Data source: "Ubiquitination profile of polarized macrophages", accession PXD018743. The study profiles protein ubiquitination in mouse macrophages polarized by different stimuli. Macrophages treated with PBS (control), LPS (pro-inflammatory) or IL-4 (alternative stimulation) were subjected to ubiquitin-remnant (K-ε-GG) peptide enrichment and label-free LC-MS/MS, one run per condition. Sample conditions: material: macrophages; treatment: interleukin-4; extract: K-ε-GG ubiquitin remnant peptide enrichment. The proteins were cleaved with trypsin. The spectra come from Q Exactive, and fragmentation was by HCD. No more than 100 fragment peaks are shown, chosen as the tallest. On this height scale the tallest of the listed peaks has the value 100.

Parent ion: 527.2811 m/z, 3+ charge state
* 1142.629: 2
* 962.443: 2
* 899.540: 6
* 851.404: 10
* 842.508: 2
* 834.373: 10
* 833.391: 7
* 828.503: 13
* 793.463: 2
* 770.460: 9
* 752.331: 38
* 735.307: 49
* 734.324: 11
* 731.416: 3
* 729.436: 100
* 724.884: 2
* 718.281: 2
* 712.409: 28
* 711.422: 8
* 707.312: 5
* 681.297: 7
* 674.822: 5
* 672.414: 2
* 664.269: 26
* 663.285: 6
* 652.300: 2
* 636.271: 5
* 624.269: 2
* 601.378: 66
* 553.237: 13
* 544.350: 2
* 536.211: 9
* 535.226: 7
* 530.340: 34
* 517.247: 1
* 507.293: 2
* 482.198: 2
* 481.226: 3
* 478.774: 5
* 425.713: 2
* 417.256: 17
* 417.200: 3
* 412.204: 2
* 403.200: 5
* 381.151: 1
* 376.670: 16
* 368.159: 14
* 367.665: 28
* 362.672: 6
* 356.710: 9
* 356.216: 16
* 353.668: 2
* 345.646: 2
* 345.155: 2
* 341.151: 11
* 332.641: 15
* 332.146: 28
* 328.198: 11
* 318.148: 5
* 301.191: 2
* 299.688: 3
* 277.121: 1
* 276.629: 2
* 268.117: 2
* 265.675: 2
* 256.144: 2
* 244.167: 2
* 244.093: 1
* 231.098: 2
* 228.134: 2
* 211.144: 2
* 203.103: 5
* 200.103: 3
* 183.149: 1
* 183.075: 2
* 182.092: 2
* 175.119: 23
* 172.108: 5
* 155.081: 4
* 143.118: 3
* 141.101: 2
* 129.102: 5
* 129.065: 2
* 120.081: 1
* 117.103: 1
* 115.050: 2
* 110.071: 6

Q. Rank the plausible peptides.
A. {"QATHDQAVQALK(gg)R": "confident, 99%"}

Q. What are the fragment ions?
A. [(175.119, "y1"), (417.256, "y2"), (530.340, "y3"), (265.675, "y3 2+"), (601.378, "y4"), (301.191, "y4 2+"), (729.436, "y5"), (828.503, "y6"), (899.540, "y7"), (1142.629, "y9"), (200.103, "b2"), (553.237, "b5"), (277.121, "b5 2+"), (681.297, "b6"), (341.151, "b6 2+"), (752.331, "b7"), (376.670, "b7 2+"), (851.404, "b8"), (712.409, "y5-NH3"), (356.710, "y5-NH3 2+"), (182.092, "b2-H2O"), (183.075, "b2-NH3"), (535.226, "b5-H2O"), (536.211, "b5-NH3"), (268.117, "b5-H2O 2+"), (663.285, "b6-H2O"), (664.269, "b6-NH3"), (332.146, "b6-H2O 2+"), (332.641, "b6-NH3 2+"), (734.324, "b7-H2O"), (735.307, "b7-NH3"), (367.665, "b7-H2O 2+"), (368.159, "b7-NH3 2+"), (833.391, "b8-H2O"), (834.373, "b8-NH3"), (417.200, "b8-H2O 2+"), (481.226, "b9-H2O 2+"), (172.108, "a2"), (228.134, "VQ internal"), (244.093, "DQ internal"), (381.151, "HDQ internal"), (482.198, "THDQ internal"), (110.071, "immonium H")]

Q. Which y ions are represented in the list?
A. y1, y2, y3, y4, y5, y6, y7 and y9.

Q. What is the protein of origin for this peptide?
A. Beta-2-syntrophin (Sntb2, Q61235), residues 153 to 165.

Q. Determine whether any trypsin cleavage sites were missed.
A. No missed cleavages.

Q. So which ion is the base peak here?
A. The annotation at m/z 729.436 is y5, which stands for the last 5 residues (QALKR), charge 1+.